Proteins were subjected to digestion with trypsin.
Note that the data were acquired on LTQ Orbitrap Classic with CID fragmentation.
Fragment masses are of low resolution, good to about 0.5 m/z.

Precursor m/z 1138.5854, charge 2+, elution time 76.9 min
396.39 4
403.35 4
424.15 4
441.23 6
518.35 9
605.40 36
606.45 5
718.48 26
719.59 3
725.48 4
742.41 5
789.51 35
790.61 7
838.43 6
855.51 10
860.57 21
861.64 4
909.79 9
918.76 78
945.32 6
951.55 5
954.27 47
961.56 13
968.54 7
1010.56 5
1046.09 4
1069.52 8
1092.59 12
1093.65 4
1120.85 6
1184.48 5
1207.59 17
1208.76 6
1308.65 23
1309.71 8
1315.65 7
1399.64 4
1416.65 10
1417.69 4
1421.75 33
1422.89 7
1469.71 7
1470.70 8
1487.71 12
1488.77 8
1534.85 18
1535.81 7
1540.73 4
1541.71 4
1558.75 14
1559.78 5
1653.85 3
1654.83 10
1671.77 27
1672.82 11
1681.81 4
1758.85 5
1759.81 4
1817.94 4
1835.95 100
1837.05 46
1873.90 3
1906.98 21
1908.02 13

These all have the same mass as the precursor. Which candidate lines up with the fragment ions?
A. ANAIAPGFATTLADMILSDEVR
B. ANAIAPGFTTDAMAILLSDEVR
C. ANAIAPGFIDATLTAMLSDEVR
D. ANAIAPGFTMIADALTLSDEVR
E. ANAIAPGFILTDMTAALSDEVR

The answer is E, ANAIAPGFILTDMTAALSDEVR. Ion types: b and y; matched: 18 for A, 18 for B, 20 for C, 18 for D and 32 for E.

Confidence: 99%
Explained peaks: y3 at 403.35, y4 at 518.35, y5 at 605.40, y6 at 718.48, y7 at 789.51, y8 at 860.57, y9 at 961.56, y10 at 1092.59, y11 at 1207.59, y12 at 1308.65, y13 at 1421.75, y14 at 1534.85, y15 at 1681.81, y17 at 1835.95, y17^2 at 918.76, y18 at 1906.98, y18^2 at 954.27, y19^2 at 1010.56, y20^2 at 1046.09, b5 at 441.23, b8 at 742.41, b9 at 855.51, b10 at 968.54, b11 at 1069.52, b13 at 1315.65, b14 at 1416.65, b15 at 1487.71, b16 at 1558.75, b17 at 1671.77, b18 at 1758.85, b19 at 1873.90, y17-18 at 1817.94, y17-18^2 at 909.79, b5-17 at 424.15, b8-17 at 725.48, b9-17 at 838.43, b10-17 at 951.55, b15-18 at 1469.71, b15-17 at 1470.70, b16-18 at 1540.73, b17-18 at 1653.85, b17-17 at 1654.83, y5+i at 606.45, y6+i at 719.59, y7+i at 790.61, y8+i at 861.64, y10+i at 1093.65, y11+i at 1208.76, y12+i at 1309.71, b14+i at 1417.69, y13+i at 1422.89, b15+i at 1488.77, y14+i at 1535.81, b16-18+i at 1541.71, b16+i at 1559.78, b17+i at 1672.82, b18+i at 1759.81, y17+i at 1837.05, y18+i at 1908.02